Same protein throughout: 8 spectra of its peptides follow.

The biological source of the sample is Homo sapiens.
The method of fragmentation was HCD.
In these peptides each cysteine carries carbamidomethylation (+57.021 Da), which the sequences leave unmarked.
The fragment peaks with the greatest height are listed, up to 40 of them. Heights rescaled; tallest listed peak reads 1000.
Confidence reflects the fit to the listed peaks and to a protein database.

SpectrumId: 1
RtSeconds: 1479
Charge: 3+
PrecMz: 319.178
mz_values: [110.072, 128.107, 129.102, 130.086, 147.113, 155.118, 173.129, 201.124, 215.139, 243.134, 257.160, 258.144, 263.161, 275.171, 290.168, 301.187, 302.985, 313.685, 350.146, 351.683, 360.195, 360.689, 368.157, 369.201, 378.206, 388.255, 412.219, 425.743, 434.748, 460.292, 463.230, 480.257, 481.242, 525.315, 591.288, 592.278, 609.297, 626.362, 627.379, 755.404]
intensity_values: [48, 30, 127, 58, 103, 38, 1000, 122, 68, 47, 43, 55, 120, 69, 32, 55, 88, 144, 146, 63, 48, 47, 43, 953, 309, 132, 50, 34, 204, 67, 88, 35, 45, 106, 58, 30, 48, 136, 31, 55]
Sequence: SLETHLQK
Estimated confidence: confident
Also possible: nothing close
What each peak is: imm(H) at 110.072, y1-H2O at 129.102, y1-NH3 at 130.086, y1 at 147.113, a2 at 173.129, b2 at 201.124, LE-CO internal at 215.139, LE internal at 243.134, y2-H2O at 257.160, y2-NH3 at 258.144, y4²⁺ at 263.161, y2 at 275.171, y7³⁺ at 290.168, y5²⁺ at 313.685, ETH-H2O internal at 350.146, ETH internal at 368.157, y6-H2O²⁺ at 369.201, y6²⁺ at 378.206, y3 at 388.255, y7-H2O²⁺ at 425.743, y7²⁺ at 434.748, THLQ internal at 480.257, LETH internal at 481.242, y4 at 525.315, y5 at 626.362, y6 at 755.404

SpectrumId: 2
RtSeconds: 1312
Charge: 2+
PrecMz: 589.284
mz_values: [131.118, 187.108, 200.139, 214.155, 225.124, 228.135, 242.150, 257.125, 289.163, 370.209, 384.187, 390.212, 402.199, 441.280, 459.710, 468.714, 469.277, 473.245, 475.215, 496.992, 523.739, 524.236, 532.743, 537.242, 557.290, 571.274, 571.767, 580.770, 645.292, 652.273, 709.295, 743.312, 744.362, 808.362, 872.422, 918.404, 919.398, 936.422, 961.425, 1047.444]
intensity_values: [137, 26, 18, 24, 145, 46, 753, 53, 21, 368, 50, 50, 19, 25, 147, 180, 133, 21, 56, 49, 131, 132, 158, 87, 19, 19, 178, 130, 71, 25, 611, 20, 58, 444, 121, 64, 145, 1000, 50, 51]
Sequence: IQQVGDM[Oxidation]TNR
Estimated confidence: confident
Also possible: nothing close
What each peak is: QV-CO internal at 200.139, a2 at 214.155, b2-NH3 at 225.124, QV internal at 228.135, b2 at 242.150, QQ internal at 257.125, y2 at 289.163, b3 at 370.209, y3 at 390.212, a4 at 441.280, y8-H2O²⁺ at 459.710, y8²⁺ at 468.714, b4 at 469.277, y4-CH4SO at 473.245, y9-H2O²⁺ at 523.739, y9-NH3²⁺ at 524.236, y9²⁺ at 532.743, y4 at 537.242, precursor-CH4SO²⁺ at 557.290, precursor-NH3²⁺ at 580.770, y6-CH4SO at 645.292, y5 at 652.273, y6 at 709.295, y7-CH4SO at 744.362, y7 at 808.362, y8-CH4SO at 872.422, y8-H2O at 918.404, y8-NH3 at 919.398, y8 at 936.422, y9-NH3 at 1047.444

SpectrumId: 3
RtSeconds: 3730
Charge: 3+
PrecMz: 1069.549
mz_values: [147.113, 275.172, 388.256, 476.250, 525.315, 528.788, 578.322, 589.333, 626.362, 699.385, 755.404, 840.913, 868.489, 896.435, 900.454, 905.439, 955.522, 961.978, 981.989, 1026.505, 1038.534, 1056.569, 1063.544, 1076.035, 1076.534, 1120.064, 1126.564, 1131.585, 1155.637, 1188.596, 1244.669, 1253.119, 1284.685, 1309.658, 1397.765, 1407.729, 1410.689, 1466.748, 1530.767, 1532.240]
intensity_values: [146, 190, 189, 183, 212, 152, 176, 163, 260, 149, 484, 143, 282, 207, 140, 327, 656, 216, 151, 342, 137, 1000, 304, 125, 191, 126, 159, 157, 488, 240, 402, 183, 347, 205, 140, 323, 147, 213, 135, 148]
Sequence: IYQALLEHYLYGDTELEVTSLETHLQK
Estimated confidence: confident
Also possible: nothing close
What each peak is: y1 at 147.113, y2 at 275.172, y3 at 388.256, b4 at 476.250, y4 at 525.315, y9²⁺ at 528.788, y10²⁺ at 578.322, b5 at 589.333, y5 at 626.362, y12²⁺ at 699.385, y6 at 755.404, b14²⁺ at 840.913, y7 at 868.489, b15-H2O²⁺ at 896.435, y16²⁺ at 900.454, b15²⁺ at 905.439, y8 at 955.522, b16²⁺ at 961.978, y17²⁺ at 981.989, b17²⁺ at 1026.505, y18²⁺ at 1038.534, y9 at 1056.569, precursor-H2O³⁺ at 1063.544, b18²⁺ at 1076.035, b18²⁺ M+1 at 1076.534, y19²⁺ at 1120.064, b19²⁺ at 1126.564, b9 at 1131.585, y10 at 1155.637, y20²⁺ at 1188.596, b10 at 1244.669, y21²⁺ at 1253.119, y11 at 1284.685, y22²⁺ at 1309.658, y12 at 1397.765, b11 at 1407.729, b25²⁺ at 1466.748, b26²⁺ at 1530.767

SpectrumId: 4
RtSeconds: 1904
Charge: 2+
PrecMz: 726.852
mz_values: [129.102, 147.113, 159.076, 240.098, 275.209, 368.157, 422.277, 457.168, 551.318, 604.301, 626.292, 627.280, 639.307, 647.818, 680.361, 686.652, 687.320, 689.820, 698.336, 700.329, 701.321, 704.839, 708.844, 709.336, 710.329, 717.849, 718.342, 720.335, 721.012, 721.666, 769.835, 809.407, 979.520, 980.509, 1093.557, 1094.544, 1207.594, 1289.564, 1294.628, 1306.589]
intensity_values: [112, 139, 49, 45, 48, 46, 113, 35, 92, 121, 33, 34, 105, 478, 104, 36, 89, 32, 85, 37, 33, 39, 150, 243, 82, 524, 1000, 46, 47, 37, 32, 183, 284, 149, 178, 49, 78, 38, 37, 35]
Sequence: GTSNNGLEEEFKK
Estimated confidence: confident
Also possible: nothing close
What each peak is: y1-H2O at 129.102, y1 at 147.113, b2 at 159.076, y2 at 275.209, y3 at 422.277, b5-NH3 at 457.168, y4 at 551.318, y10²⁺ at 604.301, b7-H2O at 626.292, y11-NH3²⁺ at 639.307, y11²⁺ at 647.818, y5 at 680.361, y12²⁺ at 698.336, precursor-H2O²⁺ at 717.849, precursor-NH3²⁺ at 718.342, y6 at 809.407, y9 at 1093.557, y10 at 1207.594, b12-NH3 at 1289.564, y11 at 1294.628, b12 at 1306.589

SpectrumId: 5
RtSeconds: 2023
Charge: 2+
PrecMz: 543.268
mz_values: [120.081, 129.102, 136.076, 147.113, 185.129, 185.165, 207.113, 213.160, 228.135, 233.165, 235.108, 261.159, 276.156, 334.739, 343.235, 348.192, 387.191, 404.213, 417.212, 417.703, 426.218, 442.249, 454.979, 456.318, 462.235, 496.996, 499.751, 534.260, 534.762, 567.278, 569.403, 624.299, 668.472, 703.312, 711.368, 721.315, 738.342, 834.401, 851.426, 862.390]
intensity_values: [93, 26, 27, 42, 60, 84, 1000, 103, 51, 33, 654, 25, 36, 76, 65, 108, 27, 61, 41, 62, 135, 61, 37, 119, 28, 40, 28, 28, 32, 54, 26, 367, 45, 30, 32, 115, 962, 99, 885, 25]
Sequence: SFINGYQEK
Estimated confidence: confident
Also possible: nothing close
What each peak is: imm(F) at 120.081, y1-H2O at 129.102, imm(Y) at 136.076, y1 at 147.113, a2 at 207.113, IN internal at 228.135, FI-CO internal at 233.165, b2 at 235.108, FI internal at 261.159, y2 at 276.156, b3 at 348.192, y3-NH3 at 387.191, y3 at 404.213, y7-H2O²⁺ at 417.212, y7-NH3²⁺ at 417.703, y7²⁺ at 426.218, b4 at 462.235, y8²⁺ at 499.751, precursor-H2O²⁺ at 534.260, precursor-H2O²⁺ M+1 at 534.762, y4 at 567.278, y5 at 624.299, y6-NH3 at 721.315, y6 at 738.342, y7-NH3 at 834.401, y7 at 851.426

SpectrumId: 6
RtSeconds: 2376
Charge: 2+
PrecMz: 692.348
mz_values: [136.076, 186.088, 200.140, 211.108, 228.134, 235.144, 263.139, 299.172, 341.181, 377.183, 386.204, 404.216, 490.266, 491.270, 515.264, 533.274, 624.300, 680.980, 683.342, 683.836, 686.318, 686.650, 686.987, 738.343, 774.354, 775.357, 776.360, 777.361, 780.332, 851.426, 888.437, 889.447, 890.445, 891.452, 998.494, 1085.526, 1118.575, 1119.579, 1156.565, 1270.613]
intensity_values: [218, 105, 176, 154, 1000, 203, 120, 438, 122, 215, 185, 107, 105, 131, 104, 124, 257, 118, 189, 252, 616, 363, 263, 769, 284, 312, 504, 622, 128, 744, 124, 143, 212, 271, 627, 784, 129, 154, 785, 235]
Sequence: INASFINGYQEK
Estimated confidence: confident
Also possible: nothing close
What each peak is: imm(Y) at 136.076, NA internal at 186.088, a2 at 200.140, b2-NH3 at 211.108, b2 at 228.134, b3 at 299.172, b4 at 386.204, y3 at 404.216, b5-H2O at 515.264, b5 at 533.274, y5 at 624.300, precursor-H2O²⁺ at 683.342, precursor-NH3²⁺ at 683.836, y6 at 738.343, y7 at 851.426, y8 at 998.494, y9 at 1085.526, y10 at 1156.565, y11 at 1270.613

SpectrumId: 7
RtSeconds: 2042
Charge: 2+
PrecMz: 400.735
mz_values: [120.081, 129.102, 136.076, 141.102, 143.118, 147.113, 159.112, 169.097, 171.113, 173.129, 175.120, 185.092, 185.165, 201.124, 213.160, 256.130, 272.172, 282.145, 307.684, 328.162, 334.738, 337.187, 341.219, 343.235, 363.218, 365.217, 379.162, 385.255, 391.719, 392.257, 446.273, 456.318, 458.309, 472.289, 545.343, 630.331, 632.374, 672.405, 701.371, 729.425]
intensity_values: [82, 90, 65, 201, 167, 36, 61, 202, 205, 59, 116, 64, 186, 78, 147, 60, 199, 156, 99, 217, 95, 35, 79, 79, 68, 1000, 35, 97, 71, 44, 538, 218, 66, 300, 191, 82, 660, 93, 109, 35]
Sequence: APSVGITR
Estimated confidence: confident
Also possible: nothing close
What each peak is: a2 at 141.102, GI-CO internal at 143.118, b2 at 169.097, GI internal at 171.113, y1 at 175.120, PS internal at 185.092, b3 at 256.130, y6-H2O²⁺ at 307.684, b4-H2O at 337.187, y7²⁺ at 365.217, y4 at 446.273, y5 at 545.343, y6 at 632.374, y7 at 729.425

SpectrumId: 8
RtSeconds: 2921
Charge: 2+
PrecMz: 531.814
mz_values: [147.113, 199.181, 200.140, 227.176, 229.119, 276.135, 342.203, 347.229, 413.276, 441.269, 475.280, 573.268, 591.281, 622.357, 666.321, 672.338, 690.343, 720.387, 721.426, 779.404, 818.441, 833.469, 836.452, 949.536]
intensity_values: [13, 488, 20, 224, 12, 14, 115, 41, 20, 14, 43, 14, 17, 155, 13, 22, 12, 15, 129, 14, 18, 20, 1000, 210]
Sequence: ILDVFQTVK
Estimated confidence: confident
Also possible: nothing close
What each peak is: y1 at 147.113, a2 at 199.181, b2 at 227.176, LD internal at 229.119, FQ internal at 276.135, b3 at 342.203, y3 at 347.229, a4 at 413.276, b4 at 441.269, y5 at 622.357, y6 at 721.426, y7-H2O at 818.441, y7 at 836.452, y8 at 949.536

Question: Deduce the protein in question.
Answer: Receptor-type tyrosine-protein phosphatase alpha (PTPRA, P18433).

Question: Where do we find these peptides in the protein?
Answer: APSVGITR (26-33), INASFINGYQEK (296-307), SFINGYQEK (299-307), IQQVGDMTNR (385-394), IYQALLEHYLYGDTELEVTSLETHLQK (494-520), SLETHLQK (513-520), GTSNNGLEEEFKK (527-539), ILDVFQTVK (757-765).

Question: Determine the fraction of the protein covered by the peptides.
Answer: Out of 802 residues, 79; that is 10%.